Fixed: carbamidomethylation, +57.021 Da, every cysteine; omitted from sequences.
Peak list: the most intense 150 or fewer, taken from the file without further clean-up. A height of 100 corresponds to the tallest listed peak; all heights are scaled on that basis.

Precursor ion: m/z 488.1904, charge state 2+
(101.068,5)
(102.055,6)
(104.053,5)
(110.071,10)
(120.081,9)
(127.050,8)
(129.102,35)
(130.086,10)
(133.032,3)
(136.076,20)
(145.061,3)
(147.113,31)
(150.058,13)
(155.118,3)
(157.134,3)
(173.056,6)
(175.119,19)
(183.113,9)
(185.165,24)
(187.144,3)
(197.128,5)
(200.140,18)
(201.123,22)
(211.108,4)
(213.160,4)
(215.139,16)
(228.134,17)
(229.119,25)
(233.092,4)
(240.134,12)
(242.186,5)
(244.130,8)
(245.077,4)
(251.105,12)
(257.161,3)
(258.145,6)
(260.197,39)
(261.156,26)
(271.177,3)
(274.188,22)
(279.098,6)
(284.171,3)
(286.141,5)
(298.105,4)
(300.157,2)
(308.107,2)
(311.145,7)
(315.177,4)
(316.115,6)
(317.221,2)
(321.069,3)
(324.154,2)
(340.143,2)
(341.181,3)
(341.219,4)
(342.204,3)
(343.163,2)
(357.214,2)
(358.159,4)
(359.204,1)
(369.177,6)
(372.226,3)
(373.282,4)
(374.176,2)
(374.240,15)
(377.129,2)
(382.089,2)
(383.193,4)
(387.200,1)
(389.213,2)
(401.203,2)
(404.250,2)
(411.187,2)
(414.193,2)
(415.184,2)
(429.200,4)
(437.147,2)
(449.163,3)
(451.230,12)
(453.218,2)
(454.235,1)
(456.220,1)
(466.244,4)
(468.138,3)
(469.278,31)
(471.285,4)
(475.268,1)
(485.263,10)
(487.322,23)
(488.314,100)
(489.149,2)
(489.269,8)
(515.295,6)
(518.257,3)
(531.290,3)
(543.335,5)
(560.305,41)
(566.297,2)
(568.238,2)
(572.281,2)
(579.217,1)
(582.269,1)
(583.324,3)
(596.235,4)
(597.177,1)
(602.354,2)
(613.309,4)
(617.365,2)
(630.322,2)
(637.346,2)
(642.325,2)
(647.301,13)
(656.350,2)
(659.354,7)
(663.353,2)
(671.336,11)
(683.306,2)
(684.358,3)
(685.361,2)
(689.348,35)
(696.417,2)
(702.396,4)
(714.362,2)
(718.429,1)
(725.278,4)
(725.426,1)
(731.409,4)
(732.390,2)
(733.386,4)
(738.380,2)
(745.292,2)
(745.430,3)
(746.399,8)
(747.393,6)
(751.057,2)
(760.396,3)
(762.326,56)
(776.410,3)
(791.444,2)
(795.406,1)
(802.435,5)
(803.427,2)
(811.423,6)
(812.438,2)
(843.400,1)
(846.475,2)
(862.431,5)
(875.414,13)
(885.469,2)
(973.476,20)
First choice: no peptide assigned
Precursor neutral mass: 974.366 Da

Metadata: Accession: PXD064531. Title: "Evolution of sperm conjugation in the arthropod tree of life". The sample: organism: Cuerna striata; material: spermatostyles (pooled from several males); extract: SDS-PAGE gel slice, in-gel tryptic digest; fraction: gel slice 2. The protease here was trypsin. The data come from Orbitrap Fusion Lumos.